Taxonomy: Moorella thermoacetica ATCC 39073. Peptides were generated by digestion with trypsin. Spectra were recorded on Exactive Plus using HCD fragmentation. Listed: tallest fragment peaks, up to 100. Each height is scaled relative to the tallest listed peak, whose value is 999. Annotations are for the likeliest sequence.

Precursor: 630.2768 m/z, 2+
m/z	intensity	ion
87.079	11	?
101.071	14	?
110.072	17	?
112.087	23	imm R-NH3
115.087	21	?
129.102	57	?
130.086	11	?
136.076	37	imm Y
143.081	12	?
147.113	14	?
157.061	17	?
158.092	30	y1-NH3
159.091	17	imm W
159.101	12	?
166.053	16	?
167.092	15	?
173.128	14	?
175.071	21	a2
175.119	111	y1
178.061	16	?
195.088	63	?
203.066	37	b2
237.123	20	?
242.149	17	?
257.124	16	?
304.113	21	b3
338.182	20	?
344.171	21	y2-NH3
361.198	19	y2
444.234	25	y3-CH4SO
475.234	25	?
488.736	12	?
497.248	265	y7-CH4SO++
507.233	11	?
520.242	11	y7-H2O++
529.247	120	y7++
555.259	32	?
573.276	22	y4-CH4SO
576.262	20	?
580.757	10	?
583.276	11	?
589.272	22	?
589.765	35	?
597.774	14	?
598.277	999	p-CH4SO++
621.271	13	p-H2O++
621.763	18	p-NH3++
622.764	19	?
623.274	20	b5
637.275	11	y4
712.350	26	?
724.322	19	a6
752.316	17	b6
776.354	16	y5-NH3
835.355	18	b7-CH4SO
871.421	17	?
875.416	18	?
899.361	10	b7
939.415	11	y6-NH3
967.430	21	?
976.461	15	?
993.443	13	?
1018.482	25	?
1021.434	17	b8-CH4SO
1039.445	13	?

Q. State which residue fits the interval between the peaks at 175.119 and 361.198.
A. The spacing comes out at 186.079. That corresponds to tryptophan (W), residue mass 186.079.

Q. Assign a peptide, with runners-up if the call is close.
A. SDTYREM[Oxidation]WR
Match confidence: 0.99

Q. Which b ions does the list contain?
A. b2, b3, b5, b6 and b7.

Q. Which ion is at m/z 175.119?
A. m/z 175.119 = y1; the last residue (R), charge 1+.

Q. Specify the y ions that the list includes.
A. y1, y2, y4 and y7.